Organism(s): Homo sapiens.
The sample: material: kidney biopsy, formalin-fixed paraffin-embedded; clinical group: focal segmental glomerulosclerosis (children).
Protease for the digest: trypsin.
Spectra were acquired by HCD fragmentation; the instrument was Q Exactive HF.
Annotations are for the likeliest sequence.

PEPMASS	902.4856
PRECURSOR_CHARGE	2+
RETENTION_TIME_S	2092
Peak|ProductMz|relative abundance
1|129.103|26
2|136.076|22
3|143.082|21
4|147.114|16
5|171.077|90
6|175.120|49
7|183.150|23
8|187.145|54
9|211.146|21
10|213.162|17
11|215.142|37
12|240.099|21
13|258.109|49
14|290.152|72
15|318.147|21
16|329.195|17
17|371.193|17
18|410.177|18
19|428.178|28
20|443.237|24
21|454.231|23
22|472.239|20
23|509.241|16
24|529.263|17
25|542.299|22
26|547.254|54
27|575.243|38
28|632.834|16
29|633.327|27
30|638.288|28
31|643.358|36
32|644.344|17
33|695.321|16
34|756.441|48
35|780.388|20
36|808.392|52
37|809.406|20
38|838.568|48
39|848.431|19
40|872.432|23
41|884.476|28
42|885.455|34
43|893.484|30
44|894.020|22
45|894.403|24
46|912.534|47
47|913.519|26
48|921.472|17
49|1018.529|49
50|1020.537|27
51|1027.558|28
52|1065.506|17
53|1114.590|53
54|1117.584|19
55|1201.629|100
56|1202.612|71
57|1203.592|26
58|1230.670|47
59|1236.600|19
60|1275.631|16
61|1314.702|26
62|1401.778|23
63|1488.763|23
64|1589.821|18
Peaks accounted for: 175.120 is y1; 329.195 is y3; 443.237 is y4; 542.299 is y5; 643.358 is y6; 756.441 is y7; 912.534 is y9; 1027.558 is y10; 1114.590 is y11; 1201.629 is y12; 1314.702 is y13; 1488.763 is y15; 1589.821 is y16; 215.142 is b2; 472.239 is b5-H2O; 187.145 is a2; 893.484 is precursor-H2O++
Peptide candidates:
* TITSSLSSDGVLTVNGPR, 99%
Bonds covered: 13 of 17 | Protein match: Alpha-crystallin B chain (CRYAB, P02511) | Protein positions: 132-149 | Species: Homo sapiens | Peptide ends: one end was not made by the enzyme